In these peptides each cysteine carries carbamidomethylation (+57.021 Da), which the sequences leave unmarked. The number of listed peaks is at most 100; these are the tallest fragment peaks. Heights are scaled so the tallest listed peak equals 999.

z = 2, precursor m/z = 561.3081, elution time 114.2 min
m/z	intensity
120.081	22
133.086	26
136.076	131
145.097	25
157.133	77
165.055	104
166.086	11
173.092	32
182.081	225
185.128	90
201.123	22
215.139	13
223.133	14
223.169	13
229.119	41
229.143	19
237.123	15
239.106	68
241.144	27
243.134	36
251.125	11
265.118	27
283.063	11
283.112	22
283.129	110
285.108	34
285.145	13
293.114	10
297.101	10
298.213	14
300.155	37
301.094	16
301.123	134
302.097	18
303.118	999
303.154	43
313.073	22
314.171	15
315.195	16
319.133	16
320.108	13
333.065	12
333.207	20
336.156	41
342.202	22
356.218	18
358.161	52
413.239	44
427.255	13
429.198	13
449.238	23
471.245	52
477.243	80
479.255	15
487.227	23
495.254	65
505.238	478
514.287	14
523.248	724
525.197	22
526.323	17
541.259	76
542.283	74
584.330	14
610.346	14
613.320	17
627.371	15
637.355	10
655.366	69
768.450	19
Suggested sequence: LALDIEIATY
How sure: tentative
Could also be: LALDLEIATY (tentative)
Leucine and isoleucine cannot be told apart here.
Marked peaks under the best match: 182.081 is y1, 283.129 is y2, 185.128 is b2, 298.213 is b3, 413.239 is b4, 526.323 is b5, 655.366 is b6, 768.450 is b7, 265.118 is y2-H2O, 336.156 is y3-H2O, 449.238 is y4-H2O, 637.355 is b6-H2O, 157.133 is a2, 627.371 is a6, 136.076 is Y immonium

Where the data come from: Taxonomy: Homo sapiens. Sample details: strain: SMS-CTR; material: rhabdomyosarcoma cell line; genotype: HRAS Q61K mutant; extract: multiplexed kinase inhibitor bead enrichment. Peptides were generated by digestion with trypsin. For these measurements the instrument was Q Exactive HF and fragmentation was done by HCD.